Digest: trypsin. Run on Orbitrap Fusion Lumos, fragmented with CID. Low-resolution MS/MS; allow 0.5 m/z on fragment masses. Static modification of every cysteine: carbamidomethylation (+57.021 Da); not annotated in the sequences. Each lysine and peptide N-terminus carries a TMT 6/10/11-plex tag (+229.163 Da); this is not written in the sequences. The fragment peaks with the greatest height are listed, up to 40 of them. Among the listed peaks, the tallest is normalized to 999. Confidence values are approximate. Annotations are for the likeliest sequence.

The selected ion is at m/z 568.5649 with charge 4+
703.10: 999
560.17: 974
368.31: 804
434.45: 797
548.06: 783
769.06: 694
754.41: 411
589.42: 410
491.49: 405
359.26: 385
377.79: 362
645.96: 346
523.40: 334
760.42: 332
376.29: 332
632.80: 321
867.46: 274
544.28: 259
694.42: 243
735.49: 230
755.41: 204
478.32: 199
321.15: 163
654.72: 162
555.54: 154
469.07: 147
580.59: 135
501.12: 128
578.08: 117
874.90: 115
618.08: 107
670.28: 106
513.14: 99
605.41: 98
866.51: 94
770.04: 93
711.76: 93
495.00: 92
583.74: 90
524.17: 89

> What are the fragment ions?
y1 = 376.29; y2 = 523.40; y4 = 735.49; y4++ = 368.31; y8++ = 589.42; y9++ = 645.96; y10++ = 703.10; b3 = 544.28; b5 = 754.41; b6 = 867.46; b8++ = 548.06; b9++ = 605.41; b11++ = 711.76; b12++ = 769.06; b14++ = 874.90; b5 iso1 = 755.41

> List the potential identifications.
{"NAEPLINLDVNNPDFK": 0.99}

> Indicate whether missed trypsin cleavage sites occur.
No missed sites.

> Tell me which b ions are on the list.
b3, b5, b6, b8, b9, b11, b12 and b14.

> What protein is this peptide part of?
RNA transcription, translation and transport factor protein (RTRAF, Q9Y224), residues 116 to 131.